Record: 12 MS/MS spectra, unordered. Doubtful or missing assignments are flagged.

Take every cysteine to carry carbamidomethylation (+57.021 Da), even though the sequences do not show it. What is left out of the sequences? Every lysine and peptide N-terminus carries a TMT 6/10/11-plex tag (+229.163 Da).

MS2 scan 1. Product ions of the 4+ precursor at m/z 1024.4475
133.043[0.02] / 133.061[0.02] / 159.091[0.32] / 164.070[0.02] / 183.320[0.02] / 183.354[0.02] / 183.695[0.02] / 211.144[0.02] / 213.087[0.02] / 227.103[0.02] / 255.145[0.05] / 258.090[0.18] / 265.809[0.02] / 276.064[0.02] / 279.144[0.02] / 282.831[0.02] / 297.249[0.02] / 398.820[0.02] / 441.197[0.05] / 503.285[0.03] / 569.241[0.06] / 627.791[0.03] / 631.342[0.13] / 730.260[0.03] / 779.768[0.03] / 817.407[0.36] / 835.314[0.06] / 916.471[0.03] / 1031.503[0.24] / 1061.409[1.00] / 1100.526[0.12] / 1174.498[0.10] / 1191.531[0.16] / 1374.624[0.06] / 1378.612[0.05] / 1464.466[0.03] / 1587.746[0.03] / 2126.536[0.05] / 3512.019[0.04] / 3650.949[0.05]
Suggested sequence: CLQGEVDCWPLPCPDVECEFSILPENECCPR
Confidence in the match: good
Modified residues: only the fixed ones
Chemical formula: C170[13C]4H265N44[15N]O57S6
Theoretical neutral mass: 4093.7650 Da
Matched peaks:
- 133.043: imm(C(cam))
- 159.091: imm(W)
- 211.144: internal PL
- 213.087: internal PD
- 227.103: internal PE
- 255.145: y2-NH3
- 258.090: internal PC
- 276.064: internal DC
- 441.197: internal PDVE
- 503.285: b2
- 569.241: internal PCPDV
- 631.342: b3
- 817.407: b5
- 835.314: y6
- 916.471: b6
- 1031.503: b7
- 1061.409: y8
- 1174.498: y9
- 1191.531: b8
- 1374.624: y11
- 1587.746: b11

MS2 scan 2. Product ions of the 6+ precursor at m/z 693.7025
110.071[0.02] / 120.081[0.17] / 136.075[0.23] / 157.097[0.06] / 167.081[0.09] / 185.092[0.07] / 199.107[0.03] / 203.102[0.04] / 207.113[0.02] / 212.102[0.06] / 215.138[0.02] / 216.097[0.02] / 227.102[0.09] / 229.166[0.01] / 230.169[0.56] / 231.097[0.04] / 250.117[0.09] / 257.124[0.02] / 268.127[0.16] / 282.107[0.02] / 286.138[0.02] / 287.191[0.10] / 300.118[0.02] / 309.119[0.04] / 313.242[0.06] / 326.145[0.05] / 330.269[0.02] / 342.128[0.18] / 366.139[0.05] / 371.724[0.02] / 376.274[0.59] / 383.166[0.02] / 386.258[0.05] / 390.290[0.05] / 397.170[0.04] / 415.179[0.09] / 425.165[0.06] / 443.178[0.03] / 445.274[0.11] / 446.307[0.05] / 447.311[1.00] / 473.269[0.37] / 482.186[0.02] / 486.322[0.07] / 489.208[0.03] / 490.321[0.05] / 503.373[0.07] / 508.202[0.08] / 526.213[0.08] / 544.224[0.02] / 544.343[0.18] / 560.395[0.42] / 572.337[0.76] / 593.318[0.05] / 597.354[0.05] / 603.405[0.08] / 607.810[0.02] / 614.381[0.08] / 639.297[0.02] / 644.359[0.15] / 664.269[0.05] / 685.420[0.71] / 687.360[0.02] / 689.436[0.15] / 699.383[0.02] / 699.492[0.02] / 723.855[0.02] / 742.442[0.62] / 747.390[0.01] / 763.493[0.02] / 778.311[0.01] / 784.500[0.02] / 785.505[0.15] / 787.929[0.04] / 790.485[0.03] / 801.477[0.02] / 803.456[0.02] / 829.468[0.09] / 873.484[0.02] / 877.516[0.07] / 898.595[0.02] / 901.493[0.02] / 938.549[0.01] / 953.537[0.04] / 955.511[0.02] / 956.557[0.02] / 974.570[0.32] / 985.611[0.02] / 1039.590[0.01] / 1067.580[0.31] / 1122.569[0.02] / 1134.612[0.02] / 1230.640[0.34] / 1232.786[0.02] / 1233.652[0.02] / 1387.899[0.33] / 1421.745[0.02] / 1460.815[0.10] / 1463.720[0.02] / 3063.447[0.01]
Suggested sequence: GWVLGPNNYYSFASQQQKPEDTTIPSTELAK
Confidence in the match: firm
Modified residues: only the fixed ones
Chemical formula: C180[13C]12H293N42[15N]3O57
Theoretical neutral mass: 4156.1726 Da
Matched peaks:
- 120.081: imm(F)
- 136.075: imm(Y)
- 157.097: internal PS-CO
- 167.081: internal PS-H2O
- 185.092: internal PS
- 199.107: internal PE-CO
- 203.102: internal TT
- 212.102: internal PN
- 215.138: internal TI
- 216.097: internal SQ
- 227.102: internal PE
- 230.169: whole tag
- 231.097: internal TE
- 257.124: internal QQ
- 268.127: internal PST-H2O
- 286.138: internal PST
- 287.191: b1
- 326.145: internal PNN
- 342.128: internal PED
- 376.274: y1
- 383.166: internal GPNN
- 415.179: internal PSTE
- 443.178: internal PEDT
- 445.274: a2
- 447.311: y2
- 473.269: b2
- 486.322: internal QK
- 489.208: internal PNNY
- 544.224: internal PEDTT
- 544.343: a3
- 560.395: y3
- 572.337: b3
- 614.381: internal QQK
- 685.420: b4
- 689.436: y4
- 699.383: internal KPED
- 742.442: b5
- 790.485: y5
- 877.516: y6
- 953.537: b7
- 956.557: y7-H2O
- 974.570: y7
- 1039.590: a8
- 1067.580: b8
- 1230.640: b9
- 1463.720: b11-NH3

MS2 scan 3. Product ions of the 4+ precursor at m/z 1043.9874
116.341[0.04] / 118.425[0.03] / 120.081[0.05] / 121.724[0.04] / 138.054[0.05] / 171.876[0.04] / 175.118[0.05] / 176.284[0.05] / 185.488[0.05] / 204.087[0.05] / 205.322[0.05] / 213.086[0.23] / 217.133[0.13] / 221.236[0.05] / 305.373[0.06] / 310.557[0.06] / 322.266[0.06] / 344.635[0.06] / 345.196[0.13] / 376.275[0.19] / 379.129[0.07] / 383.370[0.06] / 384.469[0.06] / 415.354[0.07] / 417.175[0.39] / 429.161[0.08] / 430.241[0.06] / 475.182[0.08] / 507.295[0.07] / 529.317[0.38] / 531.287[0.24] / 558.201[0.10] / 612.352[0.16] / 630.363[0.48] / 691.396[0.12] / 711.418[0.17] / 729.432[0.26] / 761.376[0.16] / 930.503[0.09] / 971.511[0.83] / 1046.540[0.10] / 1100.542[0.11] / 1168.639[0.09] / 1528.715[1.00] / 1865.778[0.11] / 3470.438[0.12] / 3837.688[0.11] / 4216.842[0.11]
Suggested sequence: DLATVNSNPFDDPDAAELNPFGDPDSEEPITETASPR
Confidence in the match: good
Modified residues: only the fixed ones
Chemical formula: C176[13C]4H271N44[15N]O69
Theoretical neutral mass: 4171.9185 Da
Matched peaks:
- 120.081: imm(F)
- 175.118: y1
- 213.086: internal DP
- 345.196: b1
- 417.175: internal PFGD
- 429.161: internal PDSE
- 430.241: y4
- 475.182: internal PFDD
- 529.317: b3
- 531.287: y5
- 558.201: internal PDSEE
- 612.352: b4-H2O
- 630.363: b4
- 711.418: b5-H2O
- 729.432: b5
- 761.376: y7
- 930.503: b7
- 971.511: y9
- 1528.715: y14

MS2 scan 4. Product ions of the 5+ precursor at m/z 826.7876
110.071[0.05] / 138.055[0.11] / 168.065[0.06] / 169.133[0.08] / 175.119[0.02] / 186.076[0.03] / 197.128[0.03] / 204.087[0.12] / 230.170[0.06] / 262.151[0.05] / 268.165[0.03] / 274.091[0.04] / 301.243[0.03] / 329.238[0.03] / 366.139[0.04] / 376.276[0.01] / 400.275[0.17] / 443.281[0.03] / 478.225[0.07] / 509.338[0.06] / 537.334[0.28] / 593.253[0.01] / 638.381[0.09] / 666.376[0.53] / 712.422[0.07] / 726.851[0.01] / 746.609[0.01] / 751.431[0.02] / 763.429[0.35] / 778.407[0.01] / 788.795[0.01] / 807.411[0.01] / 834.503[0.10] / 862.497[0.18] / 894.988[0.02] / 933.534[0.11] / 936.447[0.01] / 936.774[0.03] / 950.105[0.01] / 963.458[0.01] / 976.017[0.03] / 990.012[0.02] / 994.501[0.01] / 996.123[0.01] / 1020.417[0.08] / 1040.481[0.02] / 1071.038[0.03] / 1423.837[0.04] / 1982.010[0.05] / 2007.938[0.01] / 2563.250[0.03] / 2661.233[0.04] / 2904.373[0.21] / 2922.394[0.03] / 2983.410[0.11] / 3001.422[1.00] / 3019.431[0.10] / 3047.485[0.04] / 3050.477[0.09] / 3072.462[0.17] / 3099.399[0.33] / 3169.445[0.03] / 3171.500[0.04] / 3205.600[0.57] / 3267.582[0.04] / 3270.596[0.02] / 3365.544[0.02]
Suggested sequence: VAHEPVAPPEDKES[+79.9663]ESEAKVDGETAS[+79.9663]DSESR
Confidence in the match: tentative
Also possible: VAHEPVAPPEDKES[+79.9663]ESEAKVDGET[+79.9663]ASDSESR (speculative); VAHEPVAPPEDKESES[+79.9663]EAKVDGETAS[+79.9663]DSESR (speculative); VAHEPVAPPEDKESES[+79.9663]EAKVDGET[+79.9663]ASDSESR (speculative)
Localization is not certain.
Matched peaks (best match):
- 110.071: imm(H)
- 175.119: y1
- 230.170: whole tag
- 262.151: y2
- 268.165: internal PVA
- 301.243: a1
- 329.238: b1
- 400.275: b2
- 478.225: y4
- 509.338: a3
- 537.334: b3
- 593.253: y5
- 638.381: a4
- 666.376: b4
- 763.429: b5
- 834.503: a6
- 862.497: b6
- 933.534: b7
- 1020.417: y10-H3PO4
- 2007.938: y17-H3PO4
- 2661.233: y20-H3PO4
- 3099.399: y24-H3PO4

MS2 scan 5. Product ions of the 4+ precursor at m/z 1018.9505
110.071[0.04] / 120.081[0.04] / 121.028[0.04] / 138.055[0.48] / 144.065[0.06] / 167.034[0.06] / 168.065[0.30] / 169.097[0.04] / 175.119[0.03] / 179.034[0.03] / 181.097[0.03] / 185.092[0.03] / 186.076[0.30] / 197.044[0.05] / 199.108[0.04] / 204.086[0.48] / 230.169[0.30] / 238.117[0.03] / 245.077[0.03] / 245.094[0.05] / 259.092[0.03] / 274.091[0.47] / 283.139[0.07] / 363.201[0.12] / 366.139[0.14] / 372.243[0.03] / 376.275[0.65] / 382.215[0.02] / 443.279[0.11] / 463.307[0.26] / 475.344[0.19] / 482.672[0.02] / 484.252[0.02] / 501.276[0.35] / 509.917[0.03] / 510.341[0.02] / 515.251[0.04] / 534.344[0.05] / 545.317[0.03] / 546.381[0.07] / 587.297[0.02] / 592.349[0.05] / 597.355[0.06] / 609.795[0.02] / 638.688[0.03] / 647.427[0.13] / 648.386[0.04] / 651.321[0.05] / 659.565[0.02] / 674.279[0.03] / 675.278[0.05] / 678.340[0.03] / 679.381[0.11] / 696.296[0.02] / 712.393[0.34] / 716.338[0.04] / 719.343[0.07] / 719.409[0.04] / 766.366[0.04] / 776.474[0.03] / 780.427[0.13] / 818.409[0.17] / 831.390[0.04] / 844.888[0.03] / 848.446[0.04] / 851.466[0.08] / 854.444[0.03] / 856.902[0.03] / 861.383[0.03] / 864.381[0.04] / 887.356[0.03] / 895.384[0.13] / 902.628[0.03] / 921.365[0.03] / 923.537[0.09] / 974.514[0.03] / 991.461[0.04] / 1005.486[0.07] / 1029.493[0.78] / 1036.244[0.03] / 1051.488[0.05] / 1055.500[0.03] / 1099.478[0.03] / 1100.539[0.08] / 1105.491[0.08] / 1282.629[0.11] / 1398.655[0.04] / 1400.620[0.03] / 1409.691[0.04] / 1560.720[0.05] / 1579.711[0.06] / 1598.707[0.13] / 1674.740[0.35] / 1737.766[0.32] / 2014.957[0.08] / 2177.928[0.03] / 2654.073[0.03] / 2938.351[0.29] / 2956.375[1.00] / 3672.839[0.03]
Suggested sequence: SNDSTEQNLSDGT[+79.9663]PM[+15.9949]PDSYPTTPSSTDAATSESK
Confidence in the match: speculative
Also possible: SNDSTEQNLS[+79.9663]DGTPM[+15.9949]PDSYPTTPSSTDAATSESK (speculative); SNDSTEQNLSDGTPM[+15.9949]PDSY[+79.9663]PTTPSSTDAATSESK (speculative); SNDSTEQNLSDGTPM[+15.9949]PDSYPTT[+79.9663]PSSTDAATSESK (speculative)
Localization is not certain.
Matched peaks (best match):
- 230.169: whole tag
- 376.275: y1
- 463.307: y2
- 592.349: y3
- 679.381: y4
- 716.338: b5-H2O
- 780.427: y5
- 851.466: y6
- 1105.491: b8
- 1409.691: y12

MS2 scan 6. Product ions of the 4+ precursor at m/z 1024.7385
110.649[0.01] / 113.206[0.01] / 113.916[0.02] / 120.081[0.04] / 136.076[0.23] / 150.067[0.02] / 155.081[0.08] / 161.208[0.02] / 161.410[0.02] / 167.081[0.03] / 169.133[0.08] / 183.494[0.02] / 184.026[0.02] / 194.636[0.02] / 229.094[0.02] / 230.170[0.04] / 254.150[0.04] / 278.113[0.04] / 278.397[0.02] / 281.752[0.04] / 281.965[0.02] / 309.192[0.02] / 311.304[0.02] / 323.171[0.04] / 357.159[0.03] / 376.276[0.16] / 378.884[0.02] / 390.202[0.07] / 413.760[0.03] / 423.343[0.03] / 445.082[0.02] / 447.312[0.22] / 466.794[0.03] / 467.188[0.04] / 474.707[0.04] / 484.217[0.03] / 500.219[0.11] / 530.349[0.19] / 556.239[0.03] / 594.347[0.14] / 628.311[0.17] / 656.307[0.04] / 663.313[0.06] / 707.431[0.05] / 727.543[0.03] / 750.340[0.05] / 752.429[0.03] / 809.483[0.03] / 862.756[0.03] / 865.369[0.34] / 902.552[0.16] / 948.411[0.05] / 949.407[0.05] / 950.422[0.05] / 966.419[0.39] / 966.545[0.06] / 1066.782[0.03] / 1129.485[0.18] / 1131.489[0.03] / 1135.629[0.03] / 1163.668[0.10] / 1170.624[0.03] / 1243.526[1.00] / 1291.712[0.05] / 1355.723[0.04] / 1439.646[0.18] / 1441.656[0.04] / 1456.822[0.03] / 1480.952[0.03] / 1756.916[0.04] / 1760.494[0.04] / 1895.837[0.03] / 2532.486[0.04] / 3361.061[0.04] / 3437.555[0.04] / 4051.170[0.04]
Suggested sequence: CWSSDTYNPVPGVMDGVPSANNYQGGFGTTLM[+15.9949]AK
Confidence in the match: good
Modified residues: oxidation on M32
Chemical formula: C173[13C]8H273N43[15N]2O57S3
Theoretical neutral mass: 4094.9218 Da
Matched peaks:
- 120.081: imm(F)
- 136.076: imm(Y)
- 155.081: internal PG
- 229.094: internal NN
- 230.170: whole tag
- 254.150: internal VPG
- 278.113: internal YN
- 376.276: y1
- 390.202: b1
- 447.312: y2
- 484.217: internal PSANN
- 500.219: internal PGVMD
- 530.349: y3-CH4SO
- 594.347: y3
- 663.313: b3
- 707.431: y4
- 750.340: b4
- 865.369: b5
- 902.552: y7-CH4SO
- 948.411: b6-H2O
- 949.407: b6-H2O M+1
- 966.419: b6
- 966.545: y7
- 1129.485: b7
- 1163.668: y10-CH4SO
- 1170.624: y9
- 1243.526: b8
- 1291.712: y11-CH4SO
- 1355.723: y11
- 1439.646: b10

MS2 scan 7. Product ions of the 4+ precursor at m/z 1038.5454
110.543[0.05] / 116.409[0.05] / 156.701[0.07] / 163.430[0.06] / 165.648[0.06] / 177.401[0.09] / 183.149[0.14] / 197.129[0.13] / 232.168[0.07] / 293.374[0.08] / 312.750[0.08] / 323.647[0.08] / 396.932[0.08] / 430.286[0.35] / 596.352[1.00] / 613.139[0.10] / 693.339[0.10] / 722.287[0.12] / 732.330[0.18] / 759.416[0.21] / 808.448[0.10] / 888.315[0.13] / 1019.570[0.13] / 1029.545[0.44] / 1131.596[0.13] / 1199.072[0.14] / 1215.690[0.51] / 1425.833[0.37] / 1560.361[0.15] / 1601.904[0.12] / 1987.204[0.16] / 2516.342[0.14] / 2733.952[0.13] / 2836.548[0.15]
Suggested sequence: TVPVSSNDTPPSALQEAAPLTSSMDPLPVFLYPPVQR
Confidence in the match: tentative
Matched peaks:
- 197.129: internal VP
- 430.286: b2
- 596.352: y5
- 759.416: y6
- 1019.570: y8
- 1029.545: b8
- 1215.690: y10
- 1425.833: y12

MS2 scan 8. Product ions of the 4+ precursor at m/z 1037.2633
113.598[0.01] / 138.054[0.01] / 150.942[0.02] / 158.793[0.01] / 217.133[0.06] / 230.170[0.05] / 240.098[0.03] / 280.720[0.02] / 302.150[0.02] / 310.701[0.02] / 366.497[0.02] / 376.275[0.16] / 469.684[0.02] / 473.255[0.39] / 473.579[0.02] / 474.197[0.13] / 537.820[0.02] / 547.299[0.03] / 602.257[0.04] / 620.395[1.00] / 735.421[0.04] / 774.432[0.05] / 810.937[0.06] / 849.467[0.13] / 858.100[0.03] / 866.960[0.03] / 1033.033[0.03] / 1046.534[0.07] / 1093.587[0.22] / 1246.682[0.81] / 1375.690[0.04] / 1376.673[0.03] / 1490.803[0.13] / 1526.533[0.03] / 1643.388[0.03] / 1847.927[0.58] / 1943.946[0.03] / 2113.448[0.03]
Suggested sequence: GADPFKGDPFQNDPFAEQQTTSTDPFGGDPFK
Confidence in the match: good
Modified residues: only the fixed ones
Chemical formula: C179[13C]12H276N41[15N]3O59
Theoretical neutral mass: 4145.0263 Da
Matched peaks:
- 230.170: whole tag
- 302.150: internal PFG
- 310.701: y3^2
- 376.275: y1
- 473.255: b3
- 474.197: internal NDPF
- 537.820: b6^2
- 547.299: y8^2
- 602.257: internal PFQND
- 620.395: y3
- 735.421: y4
- 774.432: y5-H2O
- 849.467: y6
- 866.960: b12^2
- 1046.534: b15^2
- 1093.587: y8
- 1246.682: b8
- 1375.690: b21^2
- 1490.803: b10
- 1847.927: b13

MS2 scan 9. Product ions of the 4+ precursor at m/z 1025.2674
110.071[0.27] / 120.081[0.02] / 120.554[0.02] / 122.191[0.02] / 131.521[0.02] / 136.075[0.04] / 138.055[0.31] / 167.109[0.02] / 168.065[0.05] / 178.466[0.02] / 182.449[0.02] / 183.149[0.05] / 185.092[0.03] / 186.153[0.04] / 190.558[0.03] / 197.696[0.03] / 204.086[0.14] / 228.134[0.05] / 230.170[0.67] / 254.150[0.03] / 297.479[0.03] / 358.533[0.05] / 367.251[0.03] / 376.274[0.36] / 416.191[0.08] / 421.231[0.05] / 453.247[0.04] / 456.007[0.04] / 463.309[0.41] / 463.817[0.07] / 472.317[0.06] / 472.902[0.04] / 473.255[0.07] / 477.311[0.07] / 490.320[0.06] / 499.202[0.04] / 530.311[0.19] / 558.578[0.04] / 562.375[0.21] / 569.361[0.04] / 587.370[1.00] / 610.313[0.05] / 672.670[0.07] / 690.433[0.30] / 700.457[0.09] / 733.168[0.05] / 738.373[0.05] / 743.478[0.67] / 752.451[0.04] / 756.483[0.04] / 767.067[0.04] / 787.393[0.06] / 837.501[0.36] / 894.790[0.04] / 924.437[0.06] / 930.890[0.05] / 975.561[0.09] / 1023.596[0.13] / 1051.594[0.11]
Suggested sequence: QDHQEGPSPECLGGEEDELPGLGGAPLQGLTLPNK
Confidence in the match: tentative
Matched peaks:
- 110.071: imm(H)
- 228.134: internal LGG
- 230.170: whole tag
- 376.274: y1
- 453.247: internal PGLGGA
- 473.255: b2
- 490.320: y2
- 569.361: y3-H2O
- 587.370: y3
- 610.313: b3
- 700.457: y4
- 738.373: b4
- 924.437: b6
- 1051.594: y19-NH3^2

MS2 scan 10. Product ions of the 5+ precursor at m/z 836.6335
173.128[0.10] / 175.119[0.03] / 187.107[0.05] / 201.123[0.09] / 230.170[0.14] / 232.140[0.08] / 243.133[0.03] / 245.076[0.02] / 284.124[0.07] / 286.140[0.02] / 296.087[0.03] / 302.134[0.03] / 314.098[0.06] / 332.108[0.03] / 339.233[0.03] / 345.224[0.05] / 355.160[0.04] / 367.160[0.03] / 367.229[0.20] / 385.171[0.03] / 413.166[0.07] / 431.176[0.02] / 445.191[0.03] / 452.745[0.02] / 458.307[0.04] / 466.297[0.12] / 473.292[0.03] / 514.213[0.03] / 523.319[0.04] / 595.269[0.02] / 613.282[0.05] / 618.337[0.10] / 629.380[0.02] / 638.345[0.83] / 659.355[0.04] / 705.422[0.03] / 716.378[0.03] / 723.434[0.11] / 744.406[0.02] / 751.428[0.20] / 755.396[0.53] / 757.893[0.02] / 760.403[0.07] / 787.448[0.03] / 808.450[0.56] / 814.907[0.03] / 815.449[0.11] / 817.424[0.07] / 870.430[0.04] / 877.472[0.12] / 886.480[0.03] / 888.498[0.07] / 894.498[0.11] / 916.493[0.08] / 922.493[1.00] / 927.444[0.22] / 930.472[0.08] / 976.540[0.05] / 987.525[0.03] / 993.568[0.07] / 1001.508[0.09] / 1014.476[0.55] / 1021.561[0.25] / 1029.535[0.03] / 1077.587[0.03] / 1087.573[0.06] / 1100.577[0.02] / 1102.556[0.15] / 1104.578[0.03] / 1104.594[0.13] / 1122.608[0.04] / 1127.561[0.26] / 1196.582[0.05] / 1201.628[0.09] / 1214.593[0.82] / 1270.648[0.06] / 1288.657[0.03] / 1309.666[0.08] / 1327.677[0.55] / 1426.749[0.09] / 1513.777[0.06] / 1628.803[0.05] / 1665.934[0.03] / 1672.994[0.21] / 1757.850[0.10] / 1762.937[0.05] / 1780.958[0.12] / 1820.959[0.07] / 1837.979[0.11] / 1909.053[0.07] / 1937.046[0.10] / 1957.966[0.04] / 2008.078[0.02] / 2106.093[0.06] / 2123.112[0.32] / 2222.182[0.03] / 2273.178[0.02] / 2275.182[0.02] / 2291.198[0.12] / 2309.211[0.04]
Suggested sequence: HVGDLGNVTADKDGVADVSIEDSVISLSGDHCIIGR
Confidence in the match: firm
Modified residues: only the fixed ones
Chemical formula: C171[13C]8H294N48[15N]2O62S
Theoretical neutral mass: 4178.1319 Da
Matched peaks:
- 173.128: internal VT-CO
- 175.119: y1
- 187.107: internal VS
- 201.123: internal VT
- 230.170: whole tag
- 232.140: y2
- 243.133: internal IE
- 245.076: internal ED
- 284.124: internal DVS-H2O
- 286.140: internal GDL
- 302.134: internal DVS
- 314.098: internal EDS-H2O
- 332.108: internal EDS
- 339.233: a1
- 345.224: y3
- 367.229: b1
- 431.176: internal EDSV
- 445.191: internal SIED
- 452.745: b7-H2O^2
- 458.307: y4
- 466.297: b2
- 473.292: internal DK
- 523.319: b3
- 618.337: y5
- 629.380: internal KDGV
- 638.345: b4
- 659.355: internal ADKD
- 723.434: a5
- 751.428: b5
- 755.396: y6
- 808.450: b6
- 814.907: y15^2
- 870.430: y7
- 894.498: a7
- 922.493: b7
- 927.444: y8
- 993.568: a8
- 1014.476: y9
- 1021.561: b8
- 1104.594: b9-H2O
- 1122.608: b9
- 1127.561: y10
- 1196.582: y11-H2O
- 1214.593: y11
- 1309.666: y12-H2O
- 1327.677: y12
- 1426.749: y13
- 1513.777: y14
- 1628.803: y15
- 1665.934: b12
- 1757.850: y16
- 1762.937: b13-H2O
- 1780.958: b13
- 1820.959: b14-NH3
- 1837.979: b14
- 1909.053: a15
- 1937.046: b15
- 1957.966: y18
- 2008.078: b16
- 2106.093: b17-NH3
- 2123.112: b17
- 2222.182: b18
- 2291.198: b19-H2O
- 2309.211: b19

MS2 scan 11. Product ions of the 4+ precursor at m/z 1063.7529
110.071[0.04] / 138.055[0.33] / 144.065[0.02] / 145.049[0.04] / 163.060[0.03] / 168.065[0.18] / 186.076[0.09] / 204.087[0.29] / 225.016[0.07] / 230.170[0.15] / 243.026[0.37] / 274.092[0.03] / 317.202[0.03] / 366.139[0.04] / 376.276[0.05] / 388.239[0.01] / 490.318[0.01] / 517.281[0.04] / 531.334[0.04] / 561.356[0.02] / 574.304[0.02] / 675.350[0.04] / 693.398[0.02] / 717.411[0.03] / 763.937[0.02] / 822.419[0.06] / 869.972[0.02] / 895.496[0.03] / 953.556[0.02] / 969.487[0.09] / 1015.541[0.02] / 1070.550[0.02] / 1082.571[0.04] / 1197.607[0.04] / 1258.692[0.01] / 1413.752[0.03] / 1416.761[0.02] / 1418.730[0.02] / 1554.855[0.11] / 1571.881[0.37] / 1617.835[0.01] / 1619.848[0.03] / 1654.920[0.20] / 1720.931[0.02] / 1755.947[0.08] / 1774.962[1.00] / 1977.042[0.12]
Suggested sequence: SLTWPPSGS[+79.9663]PSHAGTTPPENGLSEHPCETEQINAK
Confidence in the match: speculative
Also possible: SLTWPPSGSPSHAGTT[+79.9663]PPENGLSEHPCETEQINAK (speculative); SLTWPPS[+79.9663]GSPSHAGTTPPENGLSEHPCETEQINAK (speculative); SLTWPPSGSPSHAGTTPPENGLS[+79.9663]EHPCETEQINAK (speculative)
Localization is not certain.
Matched peaks (best match):
- 110.071: imm(H)
- 230.170: whole tag
- 317.202: b1
- 376.276: y1
- 531.334: b3
- 561.356: y3
- 717.411: b4

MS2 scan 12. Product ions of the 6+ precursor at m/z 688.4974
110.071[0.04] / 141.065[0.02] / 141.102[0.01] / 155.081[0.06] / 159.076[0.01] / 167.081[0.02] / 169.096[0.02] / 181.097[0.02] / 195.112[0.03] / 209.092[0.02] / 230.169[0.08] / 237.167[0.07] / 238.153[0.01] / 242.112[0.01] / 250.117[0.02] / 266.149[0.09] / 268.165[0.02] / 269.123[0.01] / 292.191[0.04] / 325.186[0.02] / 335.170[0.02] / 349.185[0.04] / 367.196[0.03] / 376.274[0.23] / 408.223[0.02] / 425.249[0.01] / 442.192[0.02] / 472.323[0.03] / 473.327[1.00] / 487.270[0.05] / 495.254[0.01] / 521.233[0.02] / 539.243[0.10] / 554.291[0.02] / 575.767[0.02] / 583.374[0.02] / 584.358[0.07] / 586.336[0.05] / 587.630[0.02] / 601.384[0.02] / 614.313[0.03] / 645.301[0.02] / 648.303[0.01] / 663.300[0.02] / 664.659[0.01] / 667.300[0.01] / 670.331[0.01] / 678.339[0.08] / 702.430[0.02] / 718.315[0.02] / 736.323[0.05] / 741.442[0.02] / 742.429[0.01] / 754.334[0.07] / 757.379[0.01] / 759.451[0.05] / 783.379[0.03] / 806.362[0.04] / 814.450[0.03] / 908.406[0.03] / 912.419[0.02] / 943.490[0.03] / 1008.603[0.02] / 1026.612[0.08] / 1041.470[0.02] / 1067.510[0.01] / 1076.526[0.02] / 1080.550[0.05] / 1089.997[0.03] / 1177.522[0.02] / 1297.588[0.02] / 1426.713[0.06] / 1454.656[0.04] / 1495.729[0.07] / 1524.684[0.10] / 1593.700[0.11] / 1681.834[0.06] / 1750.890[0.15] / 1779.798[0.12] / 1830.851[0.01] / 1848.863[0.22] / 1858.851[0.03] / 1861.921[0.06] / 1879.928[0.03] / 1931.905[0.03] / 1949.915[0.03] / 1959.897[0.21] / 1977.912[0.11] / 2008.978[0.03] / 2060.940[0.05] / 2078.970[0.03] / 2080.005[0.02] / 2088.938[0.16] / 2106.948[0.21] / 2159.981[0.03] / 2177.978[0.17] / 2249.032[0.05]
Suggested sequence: TSS[+79.9663]VVEEHFQASVS[+79.9663]PTEAAPPATGDQSPGLGTQPK
Confidence in the match: tentative
Also possible: TS[+79.9663]SVVEEHFQASVS[+79.9663]PTEAAPPATGDQSPGLGTQPK (speculative); T[+79.9663]SSVVEEHFQASVS[+79.9663]PTEAAPPATGDQSPGLGTQPK (speculative)
Localization is not certain.
Matched peaks (best match):
- 110.071: imm(H)
- 141.065: internal AS-H2O
- 141.102: internal AP-CO
- 155.081: internal PG
- 159.076: internal AS
- 169.096: internal AP
- 195.112: internal PP
- 230.169: whole tag
- 237.167: y2^2
- 242.112: internal SPG
- 266.149: internal APP
- 268.165: internal PGL
- 325.186: internal PGLG
- 367.196: internal PPAT
- 376.274: y1
- 442.192: internal PATGD
- 473.327: y2
- 487.270: b3-H3PO4
- 539.243: internal PPATGD
- 554.291: internal PGLGTQ
- 583.374: y3-H2O
- 584.358: y3-NH3
- 586.336: b4-H3PO4
- 601.384: y3
- 614.313: b9-H3PO4^2
- 663.300: b9^2
- 678.339: b10-H3PO4^2
- 702.430: y4
- 741.442: y5-H2O
- 742.429: y5-NH3
- 754.334: b11-NH3^2
- 757.379: b12-H3PO4^2
- 759.451: y5
- 783.379: b5
- 806.362: b12^2
- 814.450: b6-H3PO4
- 912.419: b6
- 943.490: b7-H3PO4
- 1008.603: y8-H2O
- 1026.612: y8
- 1041.470: b7
- 1080.550: b8-H3PO4
- 1426.713: b11-H3PO4
- 1524.684: b11
- 1593.700: b12-H2O
- 1779.798: b14-H3PO4
- 1977.912: b16-H3PO4
- 2106.948: b17-H3PO4
- 2177.978: b18-H3PO4
- 2249.032: b19-H3PO4

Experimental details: Organism of origin: Homo sapiens. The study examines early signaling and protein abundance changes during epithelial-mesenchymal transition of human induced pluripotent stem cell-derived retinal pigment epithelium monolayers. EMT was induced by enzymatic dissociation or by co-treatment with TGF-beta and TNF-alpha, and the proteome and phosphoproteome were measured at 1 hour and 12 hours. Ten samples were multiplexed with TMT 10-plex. The peptides result from digestion with trypsin. The instrument in this experiment was Q Exactive. The software merged each recognised isotope cluster into one peak at charge 1.